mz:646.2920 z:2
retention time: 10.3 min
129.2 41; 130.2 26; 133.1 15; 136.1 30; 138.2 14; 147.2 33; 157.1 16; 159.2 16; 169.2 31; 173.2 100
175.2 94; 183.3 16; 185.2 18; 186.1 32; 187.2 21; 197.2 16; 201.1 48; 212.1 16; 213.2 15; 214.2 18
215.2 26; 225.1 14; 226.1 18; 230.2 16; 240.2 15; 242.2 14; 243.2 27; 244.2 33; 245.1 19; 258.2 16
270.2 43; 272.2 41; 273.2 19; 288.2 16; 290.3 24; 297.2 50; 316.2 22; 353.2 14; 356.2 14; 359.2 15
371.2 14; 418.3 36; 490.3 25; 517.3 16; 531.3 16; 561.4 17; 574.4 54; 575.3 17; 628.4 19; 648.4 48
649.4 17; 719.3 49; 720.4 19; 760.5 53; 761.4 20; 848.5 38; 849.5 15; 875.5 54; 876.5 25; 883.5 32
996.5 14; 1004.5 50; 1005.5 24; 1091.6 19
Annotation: 290.3: y_2 | 418.3: y_4 | 517.3: y_5 | 574.4: y_6 | 760.5: y_8 | 875.5: y_9 | 1004.5: y_10 | 288.2: b_3 | 157.1: b_2-H2O | 270.2: b_3-H2O | 147.2: a_2 | 561.4: a_6 | 175.2: y_1 or b_2 | 575.3: y_6 isotope | 761.4: y_8 isotope | 876.5: y_9 isotope | 1005.5: y_10 isotope
Shortlist:
1. SSLEDGEGVGADR	0.99
Elemental formula: C50H82N16O24
Calculated monoisotopic mass: 1290.5688 Da
Error: +0.5 ppm
Bonds covered: 7 of 12
Protein's organism: Apis mellifera
Measured neutral mass: 1290.569 Da
Order taken from the database: S1-L3, G6-E7, G10-A11, D12-R13

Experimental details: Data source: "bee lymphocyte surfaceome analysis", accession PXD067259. The sample was taken from Apis mellifera. The study maps the cell surface proteome (surfaceome) of honey bee hemocytes to catalogue proteins that mediate immune cell interactions. Hemocytes were shaved with trypsin to release surface peptides, which were analysed by shotgun proteomics alongside transcriptomics. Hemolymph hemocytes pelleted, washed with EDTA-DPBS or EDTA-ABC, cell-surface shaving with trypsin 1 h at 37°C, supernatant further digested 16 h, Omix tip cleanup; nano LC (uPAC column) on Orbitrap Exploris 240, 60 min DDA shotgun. Recorded for this sample: material: hemocytes; extract: cell-surface tryptic shaving peptides. Proteins were digested with trypsin. Note that the data were acquired on Orbitrap Exploris 240 with HCD fragmentation. The fragment scans are low resolution (about ±0.5 m/z).